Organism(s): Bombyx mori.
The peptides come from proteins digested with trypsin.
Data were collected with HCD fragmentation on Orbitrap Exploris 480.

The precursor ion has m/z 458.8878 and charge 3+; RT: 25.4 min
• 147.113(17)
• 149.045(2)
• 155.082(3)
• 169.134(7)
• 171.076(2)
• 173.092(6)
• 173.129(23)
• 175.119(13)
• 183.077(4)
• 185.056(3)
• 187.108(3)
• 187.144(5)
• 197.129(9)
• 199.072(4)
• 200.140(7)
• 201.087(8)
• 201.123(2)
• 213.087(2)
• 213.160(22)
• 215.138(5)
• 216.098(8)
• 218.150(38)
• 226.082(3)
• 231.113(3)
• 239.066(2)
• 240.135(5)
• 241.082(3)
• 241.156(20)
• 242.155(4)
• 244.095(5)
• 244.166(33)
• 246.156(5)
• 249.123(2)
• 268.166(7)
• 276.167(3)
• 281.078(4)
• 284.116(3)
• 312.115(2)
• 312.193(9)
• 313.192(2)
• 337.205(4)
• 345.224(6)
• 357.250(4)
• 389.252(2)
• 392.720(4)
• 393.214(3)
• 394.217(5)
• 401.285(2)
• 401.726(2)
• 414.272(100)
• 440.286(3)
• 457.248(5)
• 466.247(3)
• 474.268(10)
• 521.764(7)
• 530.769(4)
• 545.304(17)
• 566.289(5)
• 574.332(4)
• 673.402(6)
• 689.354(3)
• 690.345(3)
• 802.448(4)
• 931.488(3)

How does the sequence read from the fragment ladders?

For precursor m/z 458.8878 and charge 3+: neutral mass 1373.642 Da.

y ladder from the C-terminus, baseline water + proton = 19.018:
y1 175.119: +156.101 = R
y2 246.156: +71.037 = A
y3 345.224: +99.068 = V
y4 474.268: +129.044 = E
y5 545.304: +71.036 = A
y6 673.402: +128.098 = K
y7 802.448: +129.046 = E
y8 931.488: +129.040 = E
Remainder from the last y ion to MH+: 443.16 = residues left unassigned

Combined: [443.16]EEKAEVAR. These steps give only the mass of each gap.

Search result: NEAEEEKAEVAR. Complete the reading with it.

443.16: NEAE, 443.165 by calculation
The whole peptide comes to 1373.642 Da, against 1373.642 measured.

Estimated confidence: 0.99
Peak identities: 175.119 -> y1+ | 246.156 -> y2+ | 345.224 -> y3+ | 474.268 -> y4+ | 545.304 -> y5+ | 673.402 -> y6+ | 337.205 -> y6++ | 802.448 -> y7+ | 401.726 -> y7++ | 931.488 -> y8+ | 466.247 -> y8++ | 530.769 -> y9++ | 566.289 -> y10++ | 244.095 -> b2+ | 457.248 -> y4-NH3+ | 392.720 -> y7-H2O++ | 393.214 -> y7-NH3++ | 521.764 -> y9-H2O++ | 226.082 -> b2-H2O+ | 216.098 -> a2+